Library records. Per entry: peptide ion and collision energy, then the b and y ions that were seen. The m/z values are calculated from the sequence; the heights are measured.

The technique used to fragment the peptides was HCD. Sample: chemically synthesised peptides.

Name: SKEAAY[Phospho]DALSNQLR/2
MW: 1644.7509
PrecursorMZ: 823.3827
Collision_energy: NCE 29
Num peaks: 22
175.119 23 y(1)
216.134 61 b(2)
288.203 16 y(2)
345.177 47 b(3)
416.214 34 b(4)
416.262 5 y(3)
487.251 23 b(5)
530.305 14 y(4)
617.337 61 y(5)
715.819 5 y(12)(2+)
730.281 15 b(6)
730.421 36 y(6)
779.867 18 y(13)(2+)
801.458 39 y(7)
845.308 23 b(7)
916.345 10 b(8)
1029.429 24 b(9)
1159.514 63 y(9)
1230.551 77 y(10)
1301.589 100 y(11)
1430.631 43 y(12)
1471.646 4 b(13)

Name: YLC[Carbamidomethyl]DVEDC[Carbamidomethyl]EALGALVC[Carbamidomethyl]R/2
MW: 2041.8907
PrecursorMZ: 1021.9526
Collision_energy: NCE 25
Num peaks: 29
175.119 12 y(1)
277.155 13 b(2)
335.150 36 y(2)
434.218 32 y(3)
437.185 21 b(3)
547.302 40 y(4)
552.212 28 b(4)
618.339 17 y(5)
651.281 21 b(5)
675.361 100 y(6)
780.323 11 b(6)
788.445 42 y(7)
859.482 34 y(8)
883.879 27 y(15)(2+)
895.350 11 b(7)
988.524 23 y(9)
1055.381 5 b(8)
1148.555 33 y(10)
1184.423 8 b(9)
1255.461 15 b(10)
1263.582 63 y(11)
1368.545 12 b(11)
1392.625 90 y(12)
1425.566 2 b(12)
1491.693 19 y(13)
1496.603 6 b(13)
1606.720 26 y(14)
1609.687 4 b(14)
1766.751 12 y(15)

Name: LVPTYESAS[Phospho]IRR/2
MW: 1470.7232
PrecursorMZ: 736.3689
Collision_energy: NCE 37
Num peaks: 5
175.119 100 y(1)
213.160 27 b(2)
331.220 8 y(2)
444.304 11 y(3)
769.372 13 y(6)

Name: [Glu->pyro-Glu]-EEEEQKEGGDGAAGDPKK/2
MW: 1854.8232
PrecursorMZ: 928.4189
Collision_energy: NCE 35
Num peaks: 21
147.113 6 y(1)
241.082 16 b(2)
275.208 10 y(2)
370.124 14 b(3)
372.261 100 y(3)
487.287 2 y(4)
499.167 11 b(4)
544.309 4 y(5)
615.346 4 y(6)
627.226 3 b(5)
679.339 2 y(14)(2+)
743.405 9 y(8)
743.860 1 y(15)(2+)
884.363 9 b(7)
915.453 3 y(10)
941.385 2 b(8)
972.474 12 y(11)
1101.517 10 y(12)
1113.433 5 b(10)
1229.612 4 y(13)
1484.577 16 b(15)

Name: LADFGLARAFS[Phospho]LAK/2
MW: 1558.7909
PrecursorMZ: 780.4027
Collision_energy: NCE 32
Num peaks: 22
147.113 100 y(1)
185.128 43 b(2)
218.150 81 y(2)
300.155 98 b(3)
331.234 25 y(3)
447.224 7 b(4)
458.256 3 b(9)(2+)
498.232 7 y(4)
504.245 20 b(5)
557.294 6 y(10)(2+)
617.329 19 b(6)
630.829 26 y(11)(2+)
688.366 16 b(7)
723.861 10 y(13)(2+)
844.468 29 b(8)
872.439 8 y(7)
915.505 27 b(9)
943.476 10 y(8)
1062.573 32 b(10)
1113.582 9 y(10)
1375.677 4 y(12)
1413.693 8 b(13)